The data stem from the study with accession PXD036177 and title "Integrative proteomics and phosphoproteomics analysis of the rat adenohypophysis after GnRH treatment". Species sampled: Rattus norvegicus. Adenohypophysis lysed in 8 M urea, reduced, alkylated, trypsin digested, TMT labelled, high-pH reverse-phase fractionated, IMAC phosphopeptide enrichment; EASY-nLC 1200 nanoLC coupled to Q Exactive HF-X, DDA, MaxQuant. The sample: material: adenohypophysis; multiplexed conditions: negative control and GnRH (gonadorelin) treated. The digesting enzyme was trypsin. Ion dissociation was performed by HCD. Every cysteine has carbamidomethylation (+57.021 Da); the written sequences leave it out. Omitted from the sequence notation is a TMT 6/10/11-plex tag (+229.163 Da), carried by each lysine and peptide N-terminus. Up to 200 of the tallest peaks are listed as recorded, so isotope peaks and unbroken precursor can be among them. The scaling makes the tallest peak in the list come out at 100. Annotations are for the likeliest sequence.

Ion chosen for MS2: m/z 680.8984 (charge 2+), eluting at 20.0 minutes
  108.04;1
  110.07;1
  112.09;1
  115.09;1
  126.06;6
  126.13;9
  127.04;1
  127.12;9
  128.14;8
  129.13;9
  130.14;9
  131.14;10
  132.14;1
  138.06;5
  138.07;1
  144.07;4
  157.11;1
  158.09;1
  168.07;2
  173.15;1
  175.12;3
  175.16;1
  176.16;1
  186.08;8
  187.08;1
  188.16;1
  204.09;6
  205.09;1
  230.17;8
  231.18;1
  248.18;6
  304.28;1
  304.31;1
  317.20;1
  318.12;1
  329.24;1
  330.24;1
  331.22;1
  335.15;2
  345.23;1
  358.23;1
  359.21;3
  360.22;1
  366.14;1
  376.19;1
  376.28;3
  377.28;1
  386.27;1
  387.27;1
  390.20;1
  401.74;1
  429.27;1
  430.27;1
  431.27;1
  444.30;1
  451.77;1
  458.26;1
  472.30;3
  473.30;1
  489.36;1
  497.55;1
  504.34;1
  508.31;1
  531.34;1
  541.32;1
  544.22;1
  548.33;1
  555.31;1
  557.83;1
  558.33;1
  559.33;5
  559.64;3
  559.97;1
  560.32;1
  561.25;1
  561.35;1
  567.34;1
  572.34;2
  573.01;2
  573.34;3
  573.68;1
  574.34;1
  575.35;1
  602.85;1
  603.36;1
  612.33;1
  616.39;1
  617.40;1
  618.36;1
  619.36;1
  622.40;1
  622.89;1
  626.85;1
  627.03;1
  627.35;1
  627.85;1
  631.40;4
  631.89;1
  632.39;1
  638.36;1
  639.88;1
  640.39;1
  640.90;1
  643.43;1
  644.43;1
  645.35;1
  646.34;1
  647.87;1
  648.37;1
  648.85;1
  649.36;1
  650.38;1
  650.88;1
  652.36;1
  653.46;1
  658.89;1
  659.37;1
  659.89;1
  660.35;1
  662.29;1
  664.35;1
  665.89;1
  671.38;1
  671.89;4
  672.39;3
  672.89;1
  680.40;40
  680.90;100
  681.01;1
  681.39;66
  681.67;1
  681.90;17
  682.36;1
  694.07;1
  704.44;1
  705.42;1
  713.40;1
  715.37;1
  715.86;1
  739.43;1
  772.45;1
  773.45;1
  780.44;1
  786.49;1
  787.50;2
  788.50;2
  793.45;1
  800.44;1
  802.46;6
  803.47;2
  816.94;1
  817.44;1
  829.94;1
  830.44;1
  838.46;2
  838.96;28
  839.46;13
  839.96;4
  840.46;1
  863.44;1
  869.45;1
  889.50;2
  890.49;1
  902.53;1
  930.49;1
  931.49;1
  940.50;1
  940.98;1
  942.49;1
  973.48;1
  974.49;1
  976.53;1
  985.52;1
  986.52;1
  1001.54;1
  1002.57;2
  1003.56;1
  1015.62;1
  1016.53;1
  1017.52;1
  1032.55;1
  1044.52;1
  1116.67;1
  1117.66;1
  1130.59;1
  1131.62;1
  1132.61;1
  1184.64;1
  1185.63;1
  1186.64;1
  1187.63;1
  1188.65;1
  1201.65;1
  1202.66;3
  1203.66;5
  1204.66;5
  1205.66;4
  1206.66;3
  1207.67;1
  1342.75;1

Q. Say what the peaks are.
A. 126.13 is reporter, 127.12 is reporter, 128.14 is reporter, 129.13 is reporter, 130.14 is reporter, 131.14 is reporter, 132.14 is reporter M+1, 230.17 is intact tag, 231.18 is intact tag M+1, 331.22 is a1, 359.21 is b1, 360.22 is b1 M+1, 376.28 is y1, 377.28 is y1 M+1, 401.74 is y6++, 444.30 is a2, 472.30 is b2, 473.30 is b2 M+1, 504.34 is y2, 531.34 is a3, 541.32 is b3-H2O, 559.33 is b3, 561.35 is y3, 671.89 is prec-H2O++, 672.39 is prec-H2O++ M+1, 672.89 is prec-H2O++ M+2, 680.90 is prec++, 681.39 is prec++ M+1, 681.90 is prec++ M+2, 705.42 is y5, 713.40 is b5, 772.45 is a6, 773.45 is a6 M+1, 800.44 is b6, 802.46 is y6, 803.47 is y6 M+1, 889.50 is y7, 890.49 is y7 M+1, 985.52 is b8, 986.52 is b8 M+1, 1002.57 is y8

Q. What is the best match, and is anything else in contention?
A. ELSPGSGQK - 99%

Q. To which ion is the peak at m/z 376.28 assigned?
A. m/z: 376.28 | Ion: y1 | Description: the last residue (K), charge 1+

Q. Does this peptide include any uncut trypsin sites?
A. Missed sites: 0.

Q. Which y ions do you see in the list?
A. y1, y2, y3, y5, y6, y7 and y8.